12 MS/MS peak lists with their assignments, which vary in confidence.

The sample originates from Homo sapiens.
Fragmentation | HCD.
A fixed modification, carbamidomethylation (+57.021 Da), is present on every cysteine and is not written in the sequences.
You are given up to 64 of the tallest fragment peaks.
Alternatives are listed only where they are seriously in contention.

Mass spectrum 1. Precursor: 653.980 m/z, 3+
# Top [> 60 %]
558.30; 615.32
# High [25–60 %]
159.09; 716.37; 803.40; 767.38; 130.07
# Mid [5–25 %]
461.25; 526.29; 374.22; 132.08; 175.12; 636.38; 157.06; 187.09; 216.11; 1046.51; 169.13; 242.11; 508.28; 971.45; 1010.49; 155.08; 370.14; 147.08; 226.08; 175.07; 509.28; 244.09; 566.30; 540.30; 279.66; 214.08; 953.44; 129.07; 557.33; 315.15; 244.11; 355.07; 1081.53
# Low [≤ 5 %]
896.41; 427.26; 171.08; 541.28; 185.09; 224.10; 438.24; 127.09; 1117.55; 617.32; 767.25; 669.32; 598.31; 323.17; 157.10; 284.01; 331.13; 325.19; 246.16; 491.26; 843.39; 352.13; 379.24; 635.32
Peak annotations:
y1 175.12
y2 246.16
y4 374.22
y5 461.25
y6 558.30
y6²⁺ 279.66
y7 615.32
y8 716.37
y9 803.40
y11 1046.51
y12 1117.55
b2 175.07
b10 843.39
b12 971.45
y6-H2O 540.30
y6-NH3 541.28
b2-H2O 157.06
b3-H2O 244.09
b4-H2O 331.13
b11-H2O 896.41
b12-H2O 953.44
a2 147.08
internal GP-CO 127.09
internal AG 129.07
internal GP 155.08
internal PS-CO 157.10
internal PS 185.09
internal SGP-H2O 224.10
internal SGP 242.11
internal AGW 315.15
internal GPVA 325.19
internal PSGPVA 509.28
internal PVAGWS 598.31
imm. W 159.09
Putative peptide: SSSSGPSGPVAGWSTGPSGAAR
Conf.: 99%
PTMs: none
Molecular formula: C81H126N26O31
Backbone bonds with an ion: 12 of 21

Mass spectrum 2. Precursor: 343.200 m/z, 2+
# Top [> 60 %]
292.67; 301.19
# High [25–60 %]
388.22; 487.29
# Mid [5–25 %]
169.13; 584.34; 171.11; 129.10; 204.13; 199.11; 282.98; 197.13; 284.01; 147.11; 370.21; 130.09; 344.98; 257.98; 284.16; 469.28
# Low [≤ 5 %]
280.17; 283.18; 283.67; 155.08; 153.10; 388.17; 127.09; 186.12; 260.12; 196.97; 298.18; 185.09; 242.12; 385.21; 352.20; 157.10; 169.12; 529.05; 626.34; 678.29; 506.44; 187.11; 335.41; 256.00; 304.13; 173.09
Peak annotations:
y1 147.11
y2 204.13
y3 301.19
y4 388.22
y5 487.29
y6 584.34
y6²⁺ 292.67
b2 199.11
b3 298.18
b4 385.21
y1-H2O 129.10
y1-NH3 130.09
y2-H2O 186.12
y2-NH3 187.11
y3-H2O 283.18
y3-NH3 284.16
y4-H2O 370.21
y5-H2O 469.28
y6-H2O²⁺ 283.67
b3-H2O 280.17
a2 171.11
internal PG-CO 127.09
internal PG 155.08
internal SP-CO 157.10
internal PV-CO 169.13
internal SP 185.09
internal PV 197.13
internal SPG 242.12
Putative peptide: TPVSPGK
Conf.: 90%
PTMs: none
Molecular formula: C30H52N8O10
Backbone bonds with an ion: 6 of 6

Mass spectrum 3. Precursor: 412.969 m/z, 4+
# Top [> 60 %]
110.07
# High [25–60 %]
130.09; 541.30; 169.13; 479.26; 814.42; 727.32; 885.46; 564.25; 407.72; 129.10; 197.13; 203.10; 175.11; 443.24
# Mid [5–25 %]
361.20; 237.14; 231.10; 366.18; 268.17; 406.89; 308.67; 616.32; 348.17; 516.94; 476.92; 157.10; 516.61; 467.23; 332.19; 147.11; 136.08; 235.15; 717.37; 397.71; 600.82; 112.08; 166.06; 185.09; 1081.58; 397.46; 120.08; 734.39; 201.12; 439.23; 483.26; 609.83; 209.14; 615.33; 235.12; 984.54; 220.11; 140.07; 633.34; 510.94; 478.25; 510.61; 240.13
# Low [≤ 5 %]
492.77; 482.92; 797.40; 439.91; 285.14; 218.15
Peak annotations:
y1 147.11
y3 332.19
y4 479.26
y4²⁺ 240.13
y5 616.32
y5²⁺ 308.67
y6 717.37
y7 814.42
y7²⁺ 407.72
y8 885.46
y8²⁺ 443.24
y9 984.54
y9²⁺ 492.77
y10 1081.58
y10²⁺ 541.30
y10³⁺ 361.20
y11²⁺ 609.83
y11³⁺ 406.89
y12³⁺ 439.91
y13³⁺ 482.92
y14³⁺ 516.61
b2 203.10
y1-H2O 129.10
y1-NH3 130.09
y7-NH3 797.40
y11-H2O²⁺ 600.82
b2-H2O 185.09
a2 175.11
internal PV-CO 169.13
internal PV 197.13
internal VH-CO 209.14
internal TE 231.10
internal HP 235.12
internal VH 237.14
internal PVA 268.17
internal HF 285.14
internal EVH-H2O 348.17
internal EVH 366.18
internal TEVH 467.23
imm. H 110.07
imm. F 120.08
y13³⁺+i 483.26
y14³⁺+i 516.94
Putative peptide: TTEVHPVAPTHFGQK
Conf.: 99%
PTMs: none
Molecular formula: C74H113N21O22
Backbone bonds with an ion: 13 of 14

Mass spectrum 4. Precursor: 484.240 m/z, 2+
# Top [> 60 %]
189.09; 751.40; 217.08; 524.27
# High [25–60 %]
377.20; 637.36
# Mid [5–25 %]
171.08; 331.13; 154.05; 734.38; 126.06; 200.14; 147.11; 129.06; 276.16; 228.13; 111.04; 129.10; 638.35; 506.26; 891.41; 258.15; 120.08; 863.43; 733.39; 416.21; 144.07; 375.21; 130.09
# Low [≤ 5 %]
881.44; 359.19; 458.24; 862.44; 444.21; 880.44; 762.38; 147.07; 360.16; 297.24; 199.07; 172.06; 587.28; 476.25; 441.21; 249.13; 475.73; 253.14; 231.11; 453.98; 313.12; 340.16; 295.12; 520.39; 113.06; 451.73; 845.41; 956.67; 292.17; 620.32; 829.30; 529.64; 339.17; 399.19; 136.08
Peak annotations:
y1 147.11
y2 276.16
y3 377.20
y4 524.27
y5 637.36
y6 751.40
y7 880.44
b2 217.08
b3 331.13
b4 444.21
y1-H2O 129.10
y1-NH3 130.09
y2-H2O 258.15
y4-H2O 506.26
y6-H2O 733.39
y6-NH3 734.38
y7-H2O 862.44
b2-H2O 199.07
b3-H2O 313.12
a2 189.09
a4 416.21
prec-NH3²⁺ 475.73
internal NI-CO 200.14
internal NI 228.13
internal FT-H2O 231.11
internal FT 249.13
internal NIF 375.21
imm. F 120.08
Putative peptide: SENIFTEK
Conf.: 90%
PTMs: none
Molecular formula: C42H66N10O16
Backbone bonds with an ion: 7 of 7

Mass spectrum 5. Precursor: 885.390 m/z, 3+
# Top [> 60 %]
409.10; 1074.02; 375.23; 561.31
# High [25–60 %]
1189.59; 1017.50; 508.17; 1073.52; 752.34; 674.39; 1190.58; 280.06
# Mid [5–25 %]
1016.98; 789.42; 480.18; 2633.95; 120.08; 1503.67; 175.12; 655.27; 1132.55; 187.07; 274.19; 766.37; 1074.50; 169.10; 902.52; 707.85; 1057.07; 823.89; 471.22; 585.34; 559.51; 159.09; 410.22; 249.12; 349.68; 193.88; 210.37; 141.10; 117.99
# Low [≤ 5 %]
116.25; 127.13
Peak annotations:
y1 175.12
y2 274.19
y3 375.23
y4 561.31
y5 674.39
y6 789.42
y7 902.52
y9 1132.55
y10 1189.59
b6-NH3 655.27
internal NQEV 471.22
imm. F 120.08
imm. W 159.09
Putative peptide: SNNQEVSAFGEDGEGDDLDLWTVR as its M+1 isotope
Conf.: 50%
Close rivals: SN(deam)NQEVSAFGEDGEGDDLDLWTVR - 20%; SNN(deam)QEVSAFGEDGEGDDLDLWTVR - 10%; SNNQ(deam)EVSAFGEDGEGDDLDLWTVR - 10%

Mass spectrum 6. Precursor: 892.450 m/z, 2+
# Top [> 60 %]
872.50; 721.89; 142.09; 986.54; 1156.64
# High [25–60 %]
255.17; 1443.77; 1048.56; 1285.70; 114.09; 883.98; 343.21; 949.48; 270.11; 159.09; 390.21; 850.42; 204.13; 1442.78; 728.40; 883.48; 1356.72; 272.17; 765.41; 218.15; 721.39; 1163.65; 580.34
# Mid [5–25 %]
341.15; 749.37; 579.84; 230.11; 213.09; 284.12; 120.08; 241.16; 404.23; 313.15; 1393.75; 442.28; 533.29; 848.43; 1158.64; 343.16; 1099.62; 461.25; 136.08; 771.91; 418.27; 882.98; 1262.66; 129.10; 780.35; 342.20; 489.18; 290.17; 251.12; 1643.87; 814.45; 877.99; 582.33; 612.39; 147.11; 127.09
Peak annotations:
y2 272.17
y3 343.21
y4 442.28
y6 612.39
y8 872.50
y9 986.54
y10 1099.62
y11 1156.64
y12 1285.70
y13 1356.72
y14 1443.77
b3 270.11
b4 341.15
b9-H2O 780.35
a2 127.09
a4 313.15
internal ASA 230.11
internal PDA 284.12
imm. Y 136.08
Putative peptide: GPDASAEGLNPYGLVAPR
Conf.: 99%
PTMs: none
Molecular formula: C78H122N22O26
Backbone bonds with an ion: 12 of 17

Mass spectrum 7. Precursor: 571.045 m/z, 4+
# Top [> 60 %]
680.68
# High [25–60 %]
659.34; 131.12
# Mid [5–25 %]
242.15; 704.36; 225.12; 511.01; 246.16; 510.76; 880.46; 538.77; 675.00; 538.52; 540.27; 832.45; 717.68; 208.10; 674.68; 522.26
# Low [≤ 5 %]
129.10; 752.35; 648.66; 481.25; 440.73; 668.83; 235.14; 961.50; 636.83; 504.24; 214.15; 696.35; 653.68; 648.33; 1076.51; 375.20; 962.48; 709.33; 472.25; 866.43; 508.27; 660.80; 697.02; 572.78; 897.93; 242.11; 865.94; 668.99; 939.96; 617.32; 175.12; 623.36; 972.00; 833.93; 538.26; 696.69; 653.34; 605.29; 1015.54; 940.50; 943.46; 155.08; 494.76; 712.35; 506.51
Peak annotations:
y1 175.12
y2 246.16
y3 375.20
y4 504.24
y5 617.32
y6 704.36
y7 832.45
y8 961.50
y8²⁺ 481.25
y9 1076.51
y9²⁺ 538.77
y11²⁺ 660.80
y12²⁺ 709.33
y16²⁺ 943.46
y17²⁺ 972.00
y17³⁺ 648.33
y18³⁺ 680.68
y18⁴⁺ 510.76
b2 242.15
y8-H2O²⁺ 472.25
b2-NH3 225.12
b16-H2O²⁺ 880.46
a2 214.15
internal PG 155.08
internal PGS 242.11
internal PGSPRK 623.36
y18⁴⁺+i 511.01
Putative peptide: LQPGSPRKPPM(ox)DEKSLEEAR
Conf.: 99%
PTMs: oxidation on M11
Molecular formula: C96H161N29O33S
Backbone bonds with an ion: 14 of 19

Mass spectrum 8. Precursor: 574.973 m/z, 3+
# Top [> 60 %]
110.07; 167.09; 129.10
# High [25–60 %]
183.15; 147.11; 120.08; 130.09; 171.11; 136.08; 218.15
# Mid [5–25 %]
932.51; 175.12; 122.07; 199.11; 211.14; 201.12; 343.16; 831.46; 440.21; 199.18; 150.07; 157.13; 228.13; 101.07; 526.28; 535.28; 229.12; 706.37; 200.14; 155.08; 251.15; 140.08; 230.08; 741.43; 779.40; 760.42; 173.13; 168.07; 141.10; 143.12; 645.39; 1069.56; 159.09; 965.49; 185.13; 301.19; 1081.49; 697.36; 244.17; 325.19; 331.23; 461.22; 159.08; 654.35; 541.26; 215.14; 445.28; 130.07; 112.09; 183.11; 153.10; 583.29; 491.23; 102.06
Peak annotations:
y1 147.11
y2 218.15
y3 331.23
y4 445.28
y6 645.39
y7 760.42
y8 831.46
y9 932.51
y10 1069.56
y10²⁺ 535.28
y13²⁺ 706.37
b2 199.11
b5 541.26
b6 654.35
b11²⁺ 583.29
y1-H2O 129.10
y1-NH3 130.09
y2-H2O 200.14
y2-NH3 201.12
y10-H2O²⁺ 526.28
y13-H2O²⁺ 697.36
a2 171.11
internal PIN 325.19
internal IND 343.16
internal PIND 440.21
imm. H 110.07
Putative peptide: TPINDLHTADSLNLAK
Conf.: 99%
PTMs: none
Molecular formula: C74H123N21O26
Backbone bonds with an ion: 13 of 15

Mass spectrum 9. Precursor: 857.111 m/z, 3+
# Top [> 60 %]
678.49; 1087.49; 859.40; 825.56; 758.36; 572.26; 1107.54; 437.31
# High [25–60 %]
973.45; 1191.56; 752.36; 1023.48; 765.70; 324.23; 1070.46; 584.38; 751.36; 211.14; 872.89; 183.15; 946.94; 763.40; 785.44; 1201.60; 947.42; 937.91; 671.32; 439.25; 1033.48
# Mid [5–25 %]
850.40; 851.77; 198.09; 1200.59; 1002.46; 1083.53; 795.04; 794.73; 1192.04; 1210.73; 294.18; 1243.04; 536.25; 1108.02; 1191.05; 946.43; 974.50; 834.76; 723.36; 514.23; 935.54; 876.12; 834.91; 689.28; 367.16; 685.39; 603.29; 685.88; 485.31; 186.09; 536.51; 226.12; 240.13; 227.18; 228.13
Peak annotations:
y2 294.18
y4 572.26
y5 671.32
y6 758.36
y7 859.40
y8 973.45
y9 1087.49
y10 1200.59
y15²⁺ 872.89
y16²⁺ 946.43
b6 678.49
b7 825.56
b12²⁺ 685.39
y9-NH3 1070.46
y16-NH3²⁺ 937.91
y19-NH3²⁺ 1107.54
internal LP-CO 183.15
internal LP 211.14
internal IL 227.18
internal IN 228.13
internal LPI 324.23
internal LPIL 437.31
internal PILIF 584.38
y10+i 1201.60
Putative peptide: KLPILIFPEGTCINNTSVMM(ox)FK
Conf.: 55%
Close rivals: KLPILIFPEGTCINNTSVM(ox)MFK - 35%

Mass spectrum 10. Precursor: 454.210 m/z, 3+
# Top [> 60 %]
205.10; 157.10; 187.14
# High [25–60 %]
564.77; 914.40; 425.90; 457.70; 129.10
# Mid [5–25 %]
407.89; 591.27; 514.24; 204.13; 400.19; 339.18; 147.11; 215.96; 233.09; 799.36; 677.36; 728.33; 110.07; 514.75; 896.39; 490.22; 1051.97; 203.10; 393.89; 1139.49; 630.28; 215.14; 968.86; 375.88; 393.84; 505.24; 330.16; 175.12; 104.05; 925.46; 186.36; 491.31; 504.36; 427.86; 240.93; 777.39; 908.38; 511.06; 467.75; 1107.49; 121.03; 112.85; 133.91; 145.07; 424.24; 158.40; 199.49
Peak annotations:
y1 147.11
y2 204.13
y5 490.22
y6 591.27
y7 728.33
y8 799.36
y8²⁺ 400.19
y9 914.40
y9²⁺ 457.70
y10²⁺ 514.24
y11²⁺ 564.77
y12²⁺ 630.28
b2 233.09
y1-H2O 129.10
y10-H2O²⁺ 505.24
a2 205.10
internal TI-CO 187.14
internal TI 215.14
internal TID 330.16
imm. M 104.05
imm. H 110.07
Putative peptide: TMTIDAHTNGN(deam)GK
Conf.: 60%
Close rivals: TMTIDAHTN(deam)GNGK - 40%

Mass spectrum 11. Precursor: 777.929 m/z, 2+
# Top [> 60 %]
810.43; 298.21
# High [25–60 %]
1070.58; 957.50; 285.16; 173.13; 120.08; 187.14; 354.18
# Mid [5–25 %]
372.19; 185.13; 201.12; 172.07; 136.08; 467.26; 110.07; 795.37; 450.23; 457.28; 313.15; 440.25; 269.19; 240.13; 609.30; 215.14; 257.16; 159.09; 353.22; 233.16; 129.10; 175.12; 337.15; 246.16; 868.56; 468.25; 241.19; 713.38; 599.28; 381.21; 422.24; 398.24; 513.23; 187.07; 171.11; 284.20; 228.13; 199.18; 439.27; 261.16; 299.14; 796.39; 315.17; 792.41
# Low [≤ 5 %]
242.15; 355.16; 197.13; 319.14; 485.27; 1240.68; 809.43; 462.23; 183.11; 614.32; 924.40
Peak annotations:
y1 175.12
b1 172.07
imm. F 120.08
Putative peptide: (carb)-QAELLFPVRGPER
Conf.: 45%
Close rivals: AVPAEGVRTAERAAR as its M+1 isotope - 5%

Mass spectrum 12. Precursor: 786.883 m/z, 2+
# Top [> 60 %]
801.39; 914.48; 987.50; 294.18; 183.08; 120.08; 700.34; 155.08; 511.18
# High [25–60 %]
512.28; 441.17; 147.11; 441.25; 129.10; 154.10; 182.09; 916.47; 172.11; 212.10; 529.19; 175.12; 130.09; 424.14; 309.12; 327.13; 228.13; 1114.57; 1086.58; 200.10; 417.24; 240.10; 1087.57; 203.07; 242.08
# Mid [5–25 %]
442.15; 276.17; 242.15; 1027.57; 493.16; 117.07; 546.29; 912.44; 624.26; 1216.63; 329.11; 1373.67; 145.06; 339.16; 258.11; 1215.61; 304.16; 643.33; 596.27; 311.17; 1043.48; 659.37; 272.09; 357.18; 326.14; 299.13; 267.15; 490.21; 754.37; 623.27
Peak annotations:
y1 147.11
y2 294.18
y3 441.25
y4 512.28
y5 643.33
y6 700.34
y7 801.39
y8 914.48
y9 1027.57
y13 1373.67
b2 200.10
y1-H2O 129.10
y1-NH3 130.09
y2-H2O 276.17
b2-H2O 182.09
b2-NH3 183.08
b3-NH3 240.10
b4-H2O 326.14
b4-NH3 327.13
b5-H2O 441.17
b5-NH3 442.15
b6-NH3 529.19
b8-H2O 754.37
b10-H2O 912.44
b11-H2O 1043.48
a2 172.11
internal GS-CO 117.07
internal GS 145.06
internal SD 203.07
imm. F 120.08
Putative peptide: QAGSDSLLTGMAFFK
Conf.: 99%
PTMs: none
Molecular formula: C70H109N17O22S
Backbone bonds with an ion: 10 of 14